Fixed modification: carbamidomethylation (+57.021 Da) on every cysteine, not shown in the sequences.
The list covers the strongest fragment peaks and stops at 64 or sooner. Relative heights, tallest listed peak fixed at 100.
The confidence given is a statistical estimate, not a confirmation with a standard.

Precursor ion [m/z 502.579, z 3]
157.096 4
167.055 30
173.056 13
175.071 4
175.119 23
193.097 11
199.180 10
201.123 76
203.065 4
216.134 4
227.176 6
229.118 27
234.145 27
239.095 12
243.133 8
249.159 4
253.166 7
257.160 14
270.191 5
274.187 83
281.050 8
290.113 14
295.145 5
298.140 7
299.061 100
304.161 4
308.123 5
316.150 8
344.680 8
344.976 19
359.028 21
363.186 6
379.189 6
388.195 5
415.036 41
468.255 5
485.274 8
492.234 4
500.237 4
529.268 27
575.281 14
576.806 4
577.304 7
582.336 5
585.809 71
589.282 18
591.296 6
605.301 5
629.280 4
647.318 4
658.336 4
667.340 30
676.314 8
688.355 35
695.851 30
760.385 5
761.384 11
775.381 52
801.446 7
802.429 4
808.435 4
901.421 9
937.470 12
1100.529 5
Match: N(+0.98)GYLRPQSPEESK (confident, 99%)
Modifications: deamidation on N1 | Formula: C64H100N18O24 | Calculated monoisotopic mass: 1504.7158 Da | Explained intensity: 26% | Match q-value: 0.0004 | Protein's organism: Aquifex aeolicus | Neutral mass: 1504.715 Da | Order not shown by the fragments: P6-Q7, S12-K13
Labelled peaks:
* 234.15 = y2
* 363.19 = y3
* 492.23 = y4
* 589.28 = y5
* 295.15 = y5^2+
* 676.31 = y6
* 901.42 = y8
* 529.27 = y9^2+
* 585.81 = y10^2+
* 667.34 = y11^2+
* 695.85 = y12^2+
* 173.06 = b2
* 605.30 = b5
* 216.13 = y2-H2O
* 576.81 = y10-H2O^2+
* 658.34 = y11-H2O^2+
* 308.12 = a3

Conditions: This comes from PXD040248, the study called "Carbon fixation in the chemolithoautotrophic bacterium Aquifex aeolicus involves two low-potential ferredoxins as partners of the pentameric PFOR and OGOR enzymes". Sample origin: Aquifex aeolicus. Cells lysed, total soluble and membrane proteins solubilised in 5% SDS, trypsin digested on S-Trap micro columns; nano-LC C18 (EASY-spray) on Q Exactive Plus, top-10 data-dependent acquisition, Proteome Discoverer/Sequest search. Experimental condition: strain: VF5; material: cells; medium: SME mineral medium with thiosulfate under H2/CO2; time: late exponential phase; extract: total protein extract (5% SDS), S-Trap digestion. The enzyme used for digestion was trypsin. Fragmentation used: HCD.